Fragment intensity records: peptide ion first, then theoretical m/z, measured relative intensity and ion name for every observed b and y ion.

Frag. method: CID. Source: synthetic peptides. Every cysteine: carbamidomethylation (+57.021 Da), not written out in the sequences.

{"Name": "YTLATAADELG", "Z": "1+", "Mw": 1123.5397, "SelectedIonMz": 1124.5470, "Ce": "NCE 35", "peakList": [[575.267,3,"y6+"],[621.324,5,"b6+"],[676.315,8,"y7+"],[692.361,7,"b7+"],[747.352,5,"y8+"],[807.388,16,"b8+"],[860.436,5,"y9+"],[936.431,54,"b9+"],[1049.515,100,"b10+"]]}

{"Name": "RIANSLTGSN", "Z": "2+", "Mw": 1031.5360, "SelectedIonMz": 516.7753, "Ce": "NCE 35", "peakList": [[220.093,14,"y2+"],[270.192,5,"b2+"],[277.114,32,"y3+"],[341.230,14,"b3+"],[378.162,73,"y4+"],[378.722,11,"b7++"],[450.749,34,"b9++"],[455.272,20,"b4+"],[491.246,11,"y5+"],[542.305,11,"b5+"],[578.278,14,"y6+"],[655.389,100,"b6+"],[692.321,9,"y7+"],[756.436,84,"b7+"],[763.358,7,"y8+"],[813.458,25,"b8+"],[900.490,77,"b9+"]]}

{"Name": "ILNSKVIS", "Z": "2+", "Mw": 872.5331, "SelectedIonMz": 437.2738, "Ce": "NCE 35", "peakList": [[219.134,6,"y2+"],[227.175,37,"b2+"],[318.202,2,"y3+"],[324.190,3,"y6++"],[341.218,6,"b3+"],[380.732,3,"y7++"],[384.753,25,"b7++"],[428.250,38,"b4+"],[446.297,3,"y4+"],[533.329,11,"y5+"],[556.345,6,"b5+"],[647.372,100,"y6+"],[655.414,19,"b6+"],[760.456,7,"y7+"],[768.498,36,"b7+"]]}

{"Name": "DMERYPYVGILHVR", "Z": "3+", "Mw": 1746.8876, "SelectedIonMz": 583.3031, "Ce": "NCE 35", "peakList": [[175.119,3,"y1+"],[206.127,3,"y3++"],[247.075,1,"b2+"],[262.669,9,"y4++"],[274.187,7,"y2+"],[319.211,4,"y5++"],[347.722,20,"y6++"],[376.117,2,"b3+"],[396.671,9,"b6++"],[397.256,15,"y7++"],[411.246,39,"y3+"],[478.787,19,"y8++"],[524.330,55,"y4+"],[527.314,17,"y9++"],[532.218,8,"b4+"],[556.247,36,"b9++"],[608.846,3,"y10++"],[612.790,9,"b10++"],[637.414,16,"y5+"],[669.332,8,"b11++"],[686.896,6,"y11++"],[694.436,100,"y6+"],[695.282,50,"b5+"],[737.861,7,"b12++"],[751.417,23,"y12++"],[787.395,11,"b13++"],[792.334,3,"b6+"],[793.504,22,"y7+"],[816.938,1,"y13++"],[955.398,33,"b7+"],[956.568,19,"y8+"],[1054.466,10,"b8+"],[1111.488,17,"b9+"],[1224.572,6,"b10+"],[1337.656,2,"b11+"]]}

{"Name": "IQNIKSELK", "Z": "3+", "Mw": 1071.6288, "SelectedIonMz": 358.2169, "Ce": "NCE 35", "peakList": [[130.602,4,"y2++"],[147.113,9,"y1+"],[238.639,1,"y4++"],[242.150,17,"b2+"],[260.197,32,"y2+"],[299.190,3,"b5++"],[302.687,2,"y5++"],[342.706,5,"b6++"],[389.239,4,"y3+"],[407.227,13,"b7++"],[416.250,42,"y7++"],[463.769,6,"b8++"],[469.277,9,"b4+"],[476.271,10,"y4+"],[480.280,100,"y8++"],[604.366,2,"y5+"],[684.404,2,"b6+"]]}

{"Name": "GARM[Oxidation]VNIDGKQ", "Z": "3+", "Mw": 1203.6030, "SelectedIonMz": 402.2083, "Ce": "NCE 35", "peakList": [[129.066,5,"b2+"],[147.076,13,"y1+"],[216.605,3,"b4++"],[266.139,8,"b5++"],[275.171,3,"y2+"],[280.656,18,"y5++"],[323.160,29,"b6++"],[332.193,34,"y3+"],[337.677,11,"y6++"],[379.703,66,"b7++"],[387.211,32,"y7++"],[432.202,5,"b4+"],[437.216,18,"b8++"],[447.220,100,"y4+"],[460.729,8,"y8++"],[529.774,24,"b10++"],[531.271,29,"b5+"],[538.779,11,"y9++"],[560.304,50,"y5+"],[574.298,3,"y10++"],[645.314,18,"b6+"],[674.347,11,"y6+"]]}